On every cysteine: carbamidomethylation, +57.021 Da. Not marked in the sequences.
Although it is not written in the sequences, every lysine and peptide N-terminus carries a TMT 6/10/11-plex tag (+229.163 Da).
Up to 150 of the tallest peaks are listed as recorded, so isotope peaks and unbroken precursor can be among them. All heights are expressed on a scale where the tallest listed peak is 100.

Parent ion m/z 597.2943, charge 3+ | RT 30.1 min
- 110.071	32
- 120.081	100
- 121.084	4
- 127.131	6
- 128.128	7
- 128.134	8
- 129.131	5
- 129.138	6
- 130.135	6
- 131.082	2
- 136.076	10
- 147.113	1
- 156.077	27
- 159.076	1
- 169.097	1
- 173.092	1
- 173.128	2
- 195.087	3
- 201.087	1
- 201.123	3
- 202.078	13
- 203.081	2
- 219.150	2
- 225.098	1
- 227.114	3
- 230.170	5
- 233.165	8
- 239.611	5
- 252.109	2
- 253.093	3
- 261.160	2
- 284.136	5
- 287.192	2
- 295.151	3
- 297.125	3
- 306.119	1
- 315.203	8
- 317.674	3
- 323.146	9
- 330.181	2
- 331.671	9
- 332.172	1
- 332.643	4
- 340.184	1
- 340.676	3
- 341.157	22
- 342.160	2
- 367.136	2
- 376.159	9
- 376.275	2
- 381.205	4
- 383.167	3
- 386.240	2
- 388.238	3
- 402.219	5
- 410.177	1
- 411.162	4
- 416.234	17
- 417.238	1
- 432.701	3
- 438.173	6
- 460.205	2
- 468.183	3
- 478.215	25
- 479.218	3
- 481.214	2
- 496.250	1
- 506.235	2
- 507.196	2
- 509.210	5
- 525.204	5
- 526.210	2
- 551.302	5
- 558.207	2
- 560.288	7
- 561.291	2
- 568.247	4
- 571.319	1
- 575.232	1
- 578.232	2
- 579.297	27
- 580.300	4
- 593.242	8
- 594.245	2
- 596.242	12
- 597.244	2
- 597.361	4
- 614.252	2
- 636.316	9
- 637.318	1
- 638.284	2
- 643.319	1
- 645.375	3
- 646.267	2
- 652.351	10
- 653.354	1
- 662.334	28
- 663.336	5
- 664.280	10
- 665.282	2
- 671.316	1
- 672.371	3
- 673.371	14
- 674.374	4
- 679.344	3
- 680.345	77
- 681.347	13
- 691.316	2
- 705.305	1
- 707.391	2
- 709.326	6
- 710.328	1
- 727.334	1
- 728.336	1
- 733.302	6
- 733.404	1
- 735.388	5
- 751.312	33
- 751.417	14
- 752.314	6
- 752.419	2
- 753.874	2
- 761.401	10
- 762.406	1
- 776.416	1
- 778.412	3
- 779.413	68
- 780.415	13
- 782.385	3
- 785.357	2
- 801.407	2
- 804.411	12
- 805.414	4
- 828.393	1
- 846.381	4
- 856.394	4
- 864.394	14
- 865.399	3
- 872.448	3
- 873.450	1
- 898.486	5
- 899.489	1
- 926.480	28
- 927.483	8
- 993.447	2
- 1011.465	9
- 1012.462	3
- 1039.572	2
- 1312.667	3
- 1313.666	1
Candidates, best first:
#1 GEYTVFLSADHGGAH	very high, 99%
PTMs: only the fixed ones
Precursor error: -1.3 ppm
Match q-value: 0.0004
Precursor neutral mass: 1788.861 Da
Cleavage: one end was not made by the enzyme
Order not fixed by the main ion series: none
What each peak is: imm H = 110.071 | imm F = 120.081 | imm F isotope = 121.084 | tag reporter = 127.131 | tag reporter = 128.128 | tag reporter = 128.134 | tag reporter = 129.131 | tag reporter = 129.138 | tag reporter = 130.135 | int SA-CO = 131.082 | imm Y = 136.076 | y1+ = 156.077 | int SA = 159.076 | int TV-CO = 173.128 | int HG = 195.087 | int TV = 201.123 | int DH-CO = 225.098 | y2+ = 227.114 | intact tag = 230.170 | int FL-CO = 233.165 | y5++ = 239.611 | int HGG = 252.109 | int DH = 253.093 | int FL = 261.160 | y3+ = 284.136 | b1+ = 287.192 | y6++ = 297.125 | y4-H2O+ = 323.146 | y7++ = 332.643 | y4+ = 341.157 | y4+ isotope = 342.160 | int DHGG = 367.136 | y8++ = 376.159 | a2+ = 388.238 | int SADH = 411.162 | b2+ = 416.234 | b2+ isotope = 417.238 | y9++ = 432.701 | y5+ = 478.215 | y5+ isotope = 479.218 | y10++ = 506.235 | a3+ = 551.302 | y6-H2O+ = 575.232 | b3+ = 579.297 | b3+ isotope = 580.300 | y6+ = 593.242 | y6+ isotope = 594.245 | y7-H2O+ = 646.267 | a4+ = 652.351 | a4+ isotope = 653.354 | b4-H2O+ = 662.334 | b4-H2O+ isotope = 663.336 | y7+ = 664.280 | y7+ isotope = 665.282 | b4+ = 680.345 | b4+ isotope = 681.347 | y8-H2O+ = 733.302 | y8+ = 751.312 | a5+ = 751.417 | y8+ isotope = 752.314 | a5+ isotope = 752.419 | b12++ = 753.874 | b5-H2O+ = 761.401 | b5-H2O+ isotope = 762.406 | b5+ = 779.413 | b5+ isotope = 780.415 | b13++ = 782.385 | y9-H2O+ = 846.381 | y9+ = 864.394 | y9+ isotope = 865.399 | a6+ = 898.486 | a6+ isotope = 899.489 | b6+ = 926.480 | b6+ isotope = 927.483 | y10-H2O+ = 993.447 | y10+ = 1011.465 | y10+ isotope = 1012.462 | b7+ = 1039.572 | b10+ = 1312.667 | b10+ isotope = 1313.666

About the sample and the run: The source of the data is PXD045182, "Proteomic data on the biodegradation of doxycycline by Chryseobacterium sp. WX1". The sample was taken from Chryseobacterium sp. P567. Sample details: strain: WX1; material: cells; time: 24 h; medium: doxycycline degradation medium. Peptides were generated by digestion with trypsin. Mass spectrometer Orbitrap Exploris 480, fragmentation HCD.